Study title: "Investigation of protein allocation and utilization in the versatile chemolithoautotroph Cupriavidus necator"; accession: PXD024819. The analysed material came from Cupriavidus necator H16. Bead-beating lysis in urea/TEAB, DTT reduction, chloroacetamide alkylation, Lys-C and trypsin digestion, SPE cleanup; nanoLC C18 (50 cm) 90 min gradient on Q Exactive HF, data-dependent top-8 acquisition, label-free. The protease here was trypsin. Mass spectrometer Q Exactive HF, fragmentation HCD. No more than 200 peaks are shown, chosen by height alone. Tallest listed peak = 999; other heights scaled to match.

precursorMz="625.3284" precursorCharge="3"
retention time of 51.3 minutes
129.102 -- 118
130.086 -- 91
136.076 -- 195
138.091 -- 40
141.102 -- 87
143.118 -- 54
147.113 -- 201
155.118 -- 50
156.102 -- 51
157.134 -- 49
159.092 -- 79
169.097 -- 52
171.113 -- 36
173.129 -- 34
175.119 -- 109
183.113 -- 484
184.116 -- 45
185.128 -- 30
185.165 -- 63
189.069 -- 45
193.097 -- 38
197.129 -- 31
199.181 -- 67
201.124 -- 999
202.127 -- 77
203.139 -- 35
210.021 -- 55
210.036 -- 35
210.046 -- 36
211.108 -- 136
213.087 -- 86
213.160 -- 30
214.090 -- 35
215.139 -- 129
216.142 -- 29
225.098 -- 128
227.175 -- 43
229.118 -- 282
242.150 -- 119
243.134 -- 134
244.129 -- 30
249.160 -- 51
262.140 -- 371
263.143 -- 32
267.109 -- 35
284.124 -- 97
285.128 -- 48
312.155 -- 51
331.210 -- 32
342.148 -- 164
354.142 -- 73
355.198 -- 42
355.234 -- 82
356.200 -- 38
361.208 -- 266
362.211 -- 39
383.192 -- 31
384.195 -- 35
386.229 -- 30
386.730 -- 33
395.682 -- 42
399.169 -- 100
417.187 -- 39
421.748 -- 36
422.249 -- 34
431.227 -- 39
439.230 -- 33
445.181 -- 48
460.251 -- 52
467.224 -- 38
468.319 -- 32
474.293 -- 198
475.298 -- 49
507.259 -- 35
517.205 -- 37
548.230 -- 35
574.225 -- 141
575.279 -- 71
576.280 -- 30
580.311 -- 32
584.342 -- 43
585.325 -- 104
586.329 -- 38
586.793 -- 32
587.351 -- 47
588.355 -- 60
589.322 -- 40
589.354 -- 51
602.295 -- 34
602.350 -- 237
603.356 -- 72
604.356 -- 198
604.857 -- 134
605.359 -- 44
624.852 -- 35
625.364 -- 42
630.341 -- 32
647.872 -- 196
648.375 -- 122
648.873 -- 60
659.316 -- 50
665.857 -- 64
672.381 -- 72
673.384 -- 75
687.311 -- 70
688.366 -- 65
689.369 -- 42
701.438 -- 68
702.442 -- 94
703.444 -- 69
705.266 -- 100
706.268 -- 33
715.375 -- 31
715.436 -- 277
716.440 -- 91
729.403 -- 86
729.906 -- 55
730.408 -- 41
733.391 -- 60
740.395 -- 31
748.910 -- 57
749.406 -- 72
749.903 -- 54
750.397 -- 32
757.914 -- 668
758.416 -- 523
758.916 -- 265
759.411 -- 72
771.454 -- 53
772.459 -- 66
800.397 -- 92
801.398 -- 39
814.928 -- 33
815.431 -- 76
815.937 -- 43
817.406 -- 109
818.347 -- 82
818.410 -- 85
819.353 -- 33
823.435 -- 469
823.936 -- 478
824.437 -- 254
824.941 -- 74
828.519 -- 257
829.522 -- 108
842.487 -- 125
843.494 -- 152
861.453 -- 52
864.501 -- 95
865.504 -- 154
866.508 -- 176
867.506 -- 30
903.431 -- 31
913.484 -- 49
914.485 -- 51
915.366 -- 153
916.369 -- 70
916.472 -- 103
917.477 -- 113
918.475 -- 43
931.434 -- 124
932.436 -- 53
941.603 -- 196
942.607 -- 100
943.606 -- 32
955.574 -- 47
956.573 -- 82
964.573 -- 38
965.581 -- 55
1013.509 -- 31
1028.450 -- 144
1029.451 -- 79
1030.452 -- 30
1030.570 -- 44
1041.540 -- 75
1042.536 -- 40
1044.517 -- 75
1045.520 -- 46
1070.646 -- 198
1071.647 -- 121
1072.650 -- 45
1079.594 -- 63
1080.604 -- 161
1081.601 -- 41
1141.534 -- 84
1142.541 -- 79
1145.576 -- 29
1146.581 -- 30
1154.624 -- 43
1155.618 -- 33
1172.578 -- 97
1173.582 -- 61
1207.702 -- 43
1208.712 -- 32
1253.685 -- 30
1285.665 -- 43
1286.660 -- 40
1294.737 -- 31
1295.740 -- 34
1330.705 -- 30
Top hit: EVMGYSHEILLQIVDK 99%
Modified residues: none | Theoretical neutral mass: 1872.9655 Da | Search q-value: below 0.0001 | From protein: ABC-type transporter, periplasmic component: PAAT family (H16_A0771, Q0KDK3) | Protein positions: 62-77 | Species: Cupriavidus necator | Precursor neutral mass: 1872.963 Da | Stretches of unproven order: E1-V2
Peak annotations: {"129.102": "y1-H2O+", "130.086": "y1-NH3+", "136.076": "imm. Y", "147.113": "y1+", "185.165": "IV-CO internal", "189.069": "MG internal", "199.181": "IL-CO internal", "201.124": "a2+", "202.127": "a2+ isotope", "211.108": "b2-H2O+", "213.160": "IV internal", "215.139": "EI-CO internal", "216.142": "EI-CO internal isotope", "225.098": "SH internal", "227.175": "IL internal", "229.118": "b2+", "242.150": "LQ internal", "243.134": "EI internal", "244.129": "y2-H2O+", "262.140": "y2+", "263.143": "y2+ isotope", "267.109": "HE internal", "342.148": "b3-H2O+", "354.142": "SHE internal", "355.234": "LLQ internal", "361.208": "y3+", "362.211": "y3+ isotope", "399.169": "b4-H2O+", "445.181": "GYSH internal", "467.224": "SHEI internal", "468.319": "ILLQ internal", "474.293": "y4+", "475.298": "y4+ isotope", "517.205": "YSHE internal", "584.342": "y5-H2O+", "585.325": "y5-NH3+", "586.329": "y5-NH3+ isotope", "602.350": "y5+", "603.356": "y5+ isotope", "604.356": "y10++", "604.857": "y10++ isotope", "605.359": "y10++ 2nd isotope", "647.872": "y11++", "648.375": "y11++ isotope", "648.873": "y11++ 2nd isotope", "715.436": "y6+", "716.440": "y6+ isotope", "729.403": "y12++", "729.906": "y12++ isotope", "730.408": "y12++ 2nd isotope", "748.910": "y13-H2O++", "749.406": "y13-NH3++", "749.903": "y13-NH3++ isotope", "757.914": "y13++", "758.416": "y13++ isotope", "758.916": "y13++ 2nd isotope", "759.411": "y13++ 3rd isotope", "814.928": "y14-NH3++", "823.435": "y14++", "823.936": "y14++ isotope", "824.437": "y14++ 2nd isotope", "824.941": "y14++ 3rd isotope", "828.519": "y7+", "829.522": "y7+ isotope", "915.366": "b8-H2O+", "916.369": "b8-H2O+ isotope", "941.603": "y8+", "942.607": "y8+ isotope", "943.606": "y8+ 2nd isotope", "1028.450": "b9-H2O+", "1029.451": "b9-H2O+ isotope", "1030.452": "b9-H2O+ 2nd isotope", "1070.646": "y9+", "1071.647": "y9+ isotope", "1072.650": "y9+ 2nd isotope", "1141.534": "b10-H2O+", "1142.541": "b10-H2O+ isotope", "1207.702": "y10+", "1208.712": "y10+ isotope", "1294.737": "y11+", "1295.740": "y11+ isotope"}